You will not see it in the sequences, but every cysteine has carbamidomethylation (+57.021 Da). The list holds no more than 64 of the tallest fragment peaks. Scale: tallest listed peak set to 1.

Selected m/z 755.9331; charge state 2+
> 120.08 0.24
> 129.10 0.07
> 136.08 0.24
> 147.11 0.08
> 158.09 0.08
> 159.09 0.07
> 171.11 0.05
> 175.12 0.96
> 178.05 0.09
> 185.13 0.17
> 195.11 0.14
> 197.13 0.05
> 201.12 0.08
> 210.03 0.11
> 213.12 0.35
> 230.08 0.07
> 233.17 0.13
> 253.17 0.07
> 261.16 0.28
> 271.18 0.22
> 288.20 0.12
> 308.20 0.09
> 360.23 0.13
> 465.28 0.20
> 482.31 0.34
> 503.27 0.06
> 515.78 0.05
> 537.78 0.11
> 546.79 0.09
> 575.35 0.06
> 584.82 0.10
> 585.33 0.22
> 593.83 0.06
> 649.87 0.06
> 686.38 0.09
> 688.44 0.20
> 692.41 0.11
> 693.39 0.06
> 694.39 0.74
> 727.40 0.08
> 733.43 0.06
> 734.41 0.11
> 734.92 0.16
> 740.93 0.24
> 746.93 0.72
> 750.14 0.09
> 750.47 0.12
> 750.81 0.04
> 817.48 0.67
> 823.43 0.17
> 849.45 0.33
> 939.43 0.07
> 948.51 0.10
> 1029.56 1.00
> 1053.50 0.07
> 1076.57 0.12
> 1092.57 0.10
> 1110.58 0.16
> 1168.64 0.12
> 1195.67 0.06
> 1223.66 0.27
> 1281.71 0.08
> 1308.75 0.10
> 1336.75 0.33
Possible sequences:
1. [+26.0157]-VSIRPDEISSIIR (85%)
2. something unlisted (15%)
Modifications: an acetaldehyde adduct on the N-terminus | Monoisotopic mass: 1509.8515 Da | Mass error: +0.1 ppm | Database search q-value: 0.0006 | Measured neutral mass: 1509.852 Da | Residues whose order the peaks leave open: I3-R4, P5-D6
Peaks accounted for:
- y1-NH3, 158.09
- y1, 175.12
- a2, 185.13
- b2-H2O, 195.11
- internal SI, 201.12
- b2, 213.12
- y2-NH3, 271.18
- y2, 288.20
- b3-H2O, 308.20
- b4-NH3, 465.28
- b4, 482.31
- b9-H2O(2+), 503.27
- b10-H2O(2+), 546.79
- y5, 575.35
- y10-NH3(2+), 584.82
- y11(2+), 649.87
- y6, 688.44
- y12(2+), 693.39
- b6, 694.39
- parent-H2O(2+), 746.93
- y7, 817.48
- b7, 823.43
- y9, 1029.56
- b10-H2O, 1092.57
- b10, 1110.58
- y10-NH3, 1168.64
- a11, 1195.67
- b11, 1223.66
- y11-NH3, 1281.71
- a12, 1308.75
- b12, 1336.75

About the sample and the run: Sample organism: Synechocystis sp. PCC 6803 substr. GT-I. Sample details: strain: PCC 6803 substrain GT-I; material: cells; medium: BG-11; setting: turbidostat photobioreactor, artificial day-night light regime, 7% CO2. Cleavage enzyme: trypsin. Note that the data were acquired on Q Exactive HF with HCD fragmentation.